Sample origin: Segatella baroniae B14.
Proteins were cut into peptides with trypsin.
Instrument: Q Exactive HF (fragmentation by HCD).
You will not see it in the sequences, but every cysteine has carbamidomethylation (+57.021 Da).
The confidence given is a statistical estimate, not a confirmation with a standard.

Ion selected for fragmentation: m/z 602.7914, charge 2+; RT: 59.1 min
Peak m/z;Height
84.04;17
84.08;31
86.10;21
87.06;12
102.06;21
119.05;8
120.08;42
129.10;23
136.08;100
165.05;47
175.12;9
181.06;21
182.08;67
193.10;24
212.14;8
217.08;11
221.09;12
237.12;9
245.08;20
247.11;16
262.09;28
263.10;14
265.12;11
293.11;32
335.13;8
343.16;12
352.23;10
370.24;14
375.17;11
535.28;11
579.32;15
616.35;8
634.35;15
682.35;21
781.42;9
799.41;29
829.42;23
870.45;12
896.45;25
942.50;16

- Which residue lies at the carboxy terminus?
  R, arginine.

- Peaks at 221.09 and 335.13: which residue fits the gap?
  Here the gap is 114.04, a match for asparagine (N) with its residue mass of 114.04.

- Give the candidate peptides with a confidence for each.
  GYNAGYSFLGR (99%)

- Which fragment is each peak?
  * 175.12 = y1
* 579.32 = y5
* 799.41 = y7
* 870.45 = y8
* 221.09 = b2
* 335.13 = b3
* 193.10 = a2
* 86.10 = imm L/I
* 87.06 = imm N
* 120.08 = imm F
* 136.08 = imm Y